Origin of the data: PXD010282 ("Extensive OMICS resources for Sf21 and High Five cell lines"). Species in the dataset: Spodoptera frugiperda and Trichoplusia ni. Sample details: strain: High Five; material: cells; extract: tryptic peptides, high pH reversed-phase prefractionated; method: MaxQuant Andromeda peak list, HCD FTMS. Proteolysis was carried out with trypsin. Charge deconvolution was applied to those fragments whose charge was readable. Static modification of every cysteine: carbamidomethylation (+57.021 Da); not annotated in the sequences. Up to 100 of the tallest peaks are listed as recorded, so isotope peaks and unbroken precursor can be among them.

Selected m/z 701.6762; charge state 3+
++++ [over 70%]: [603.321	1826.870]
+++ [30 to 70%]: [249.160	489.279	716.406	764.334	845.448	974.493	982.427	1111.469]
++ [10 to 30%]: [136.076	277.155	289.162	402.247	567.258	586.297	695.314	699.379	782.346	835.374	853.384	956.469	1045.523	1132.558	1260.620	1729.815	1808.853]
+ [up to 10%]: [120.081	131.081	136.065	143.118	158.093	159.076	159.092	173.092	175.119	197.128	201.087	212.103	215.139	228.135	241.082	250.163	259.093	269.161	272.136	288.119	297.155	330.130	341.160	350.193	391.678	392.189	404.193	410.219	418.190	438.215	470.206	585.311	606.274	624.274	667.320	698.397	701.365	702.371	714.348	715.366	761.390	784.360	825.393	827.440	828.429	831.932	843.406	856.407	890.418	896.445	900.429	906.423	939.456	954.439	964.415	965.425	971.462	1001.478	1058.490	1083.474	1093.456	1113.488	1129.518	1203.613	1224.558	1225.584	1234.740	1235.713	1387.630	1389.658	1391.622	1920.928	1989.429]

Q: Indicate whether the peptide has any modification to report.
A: No.

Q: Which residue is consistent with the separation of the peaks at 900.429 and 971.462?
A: With a residue mass of 71.037, alanine (A) matches the gap of 71.033.

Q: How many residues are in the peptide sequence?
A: A total of 19 residues.

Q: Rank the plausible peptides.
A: YIPPGWEGASAEELNSLNR - 99%

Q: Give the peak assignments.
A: 175.119 = y1 | 289.162 = y2 | 402.247 = y3 | 489.279 = y4 | 603.321 = y5 | 716.406 = y6 | 845.448 = y7 | 974.493 = y8 | 1045.523 = y9 | 1132.558 = y10 | 1260.620 = y12 | 1389.658 = y13 | 1729.815 = y16 | 1826.870 = y17 | 277.155 = b2 | 843.406 = b7 | 900.429 = b8 | 971.462 = b9 | 1058.490 = b10 | 1387.630 = b13 | 158.093 = y1-17 | 272.136 = y2-17 | 585.311 = y5-18 | 586.297 = y5-17 | 698.397 = y6-18 | 699.379 = y6-17 | 350.193 = y6-17^2+ | 827.440 = y7-18 | 828.429 = y7-17 | 956.469 = y8-18 | 856.407 = y16-18^2+ | 1808.853 = y17-18 | 825.393 = b7-18 | 249.160 = a2 | 131.081 = int AS-28 | 159.076 = int AS | 173.092 = int AE-28 | 201.087 = int AE | 228.135 = int LN | 241.082 = int EE-18 | 259.093 = int EE | 288.119 = int SAE | 330.130 = int AEE | 341.160 = int PGW | 438.215 = int PPGW | 470.206 = int PGWE | 567.258 = int PPGWE | 624.274 = int PPGWEG | 136.076 = Y immonium | 159.092 = W immonium | 250.163 = a2 isotope